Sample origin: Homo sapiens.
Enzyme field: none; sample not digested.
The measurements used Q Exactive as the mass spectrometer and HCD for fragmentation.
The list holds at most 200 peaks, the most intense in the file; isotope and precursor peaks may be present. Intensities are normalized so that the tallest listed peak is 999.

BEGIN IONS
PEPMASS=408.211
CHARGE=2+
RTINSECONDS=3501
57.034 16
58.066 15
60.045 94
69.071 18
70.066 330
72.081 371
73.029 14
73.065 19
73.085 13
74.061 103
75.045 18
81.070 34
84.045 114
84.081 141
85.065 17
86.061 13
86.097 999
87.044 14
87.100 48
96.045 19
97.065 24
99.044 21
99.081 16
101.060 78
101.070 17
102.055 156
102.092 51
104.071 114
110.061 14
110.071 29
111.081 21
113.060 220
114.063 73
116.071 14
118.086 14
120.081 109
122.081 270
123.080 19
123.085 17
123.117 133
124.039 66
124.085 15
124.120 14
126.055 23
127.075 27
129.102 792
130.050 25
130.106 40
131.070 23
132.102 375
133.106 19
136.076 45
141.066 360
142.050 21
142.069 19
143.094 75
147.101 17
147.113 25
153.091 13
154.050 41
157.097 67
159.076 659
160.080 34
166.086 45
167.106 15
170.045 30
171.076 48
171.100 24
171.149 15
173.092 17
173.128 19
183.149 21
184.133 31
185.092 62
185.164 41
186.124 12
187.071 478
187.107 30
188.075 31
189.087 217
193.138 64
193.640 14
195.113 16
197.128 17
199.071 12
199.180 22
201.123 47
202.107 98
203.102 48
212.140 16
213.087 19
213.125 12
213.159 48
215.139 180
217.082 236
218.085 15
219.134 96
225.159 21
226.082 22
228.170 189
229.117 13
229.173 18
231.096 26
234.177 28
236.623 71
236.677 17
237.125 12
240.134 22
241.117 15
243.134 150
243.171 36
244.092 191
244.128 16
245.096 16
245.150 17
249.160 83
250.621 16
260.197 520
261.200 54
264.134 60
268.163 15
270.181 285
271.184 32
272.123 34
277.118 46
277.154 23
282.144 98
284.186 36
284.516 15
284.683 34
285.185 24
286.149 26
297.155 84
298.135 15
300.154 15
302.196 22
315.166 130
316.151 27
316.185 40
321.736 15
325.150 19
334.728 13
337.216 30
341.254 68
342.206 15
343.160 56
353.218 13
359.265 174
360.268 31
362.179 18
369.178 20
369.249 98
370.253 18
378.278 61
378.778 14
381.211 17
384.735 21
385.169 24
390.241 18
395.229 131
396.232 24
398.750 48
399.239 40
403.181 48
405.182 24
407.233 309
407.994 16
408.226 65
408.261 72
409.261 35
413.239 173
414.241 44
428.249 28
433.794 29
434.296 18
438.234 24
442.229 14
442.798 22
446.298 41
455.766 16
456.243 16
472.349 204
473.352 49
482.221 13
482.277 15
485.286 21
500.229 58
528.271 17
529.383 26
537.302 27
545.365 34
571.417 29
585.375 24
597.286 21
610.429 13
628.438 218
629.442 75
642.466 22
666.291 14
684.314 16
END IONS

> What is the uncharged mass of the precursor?
From (m/z − 1.00728) × 2 we get 814.407 Da.

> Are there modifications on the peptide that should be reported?
No modification to report.

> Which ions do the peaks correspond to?
60.045 = a1, 70.066 = immonium P, 72.081 = immonium V, 73.085 = immonium V iso1, 84.045 = immonium E-H2O, 86.097 = immonium L/I, 87.100 = immonium L/I iso1, 102.055 = immonium E, 132.102 = y1, 133.106 = y1 iso1, 189.087 = a2, 199.071 = b2-H2O, 201.123 = y2-H2O, 217.082 = b2, 218.085 = b2 iso1, 219.134 = y2, 264.134 = internal SPP-H2O, 282.144 = internal SPP, 316.151 = b3, 316.185 = y3, 369.178 = internal SPPS, 381.211 = internal VSPP, 385.169 = b4-H2O, 395.229 = y4-H2O, 396.232 = y4-H2O iso1, 403.181 = b4, 413.239 = y4, 414.241 = y4 iso1, 482.221 = b5-H2O, 597.286 = b6, 684.314 = b7

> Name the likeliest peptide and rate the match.
- SEVSPPSL | 0.95
Apparently also in the isolation window: GEGVIVKI [z=2] - 187.071 = b2, 244.092 = b3, 260.197 = y2, 343.160 = b4, 359.265 = y3, 456.243 = b5, 472.349 = y4, 571.417 = y5, 628.438 = y6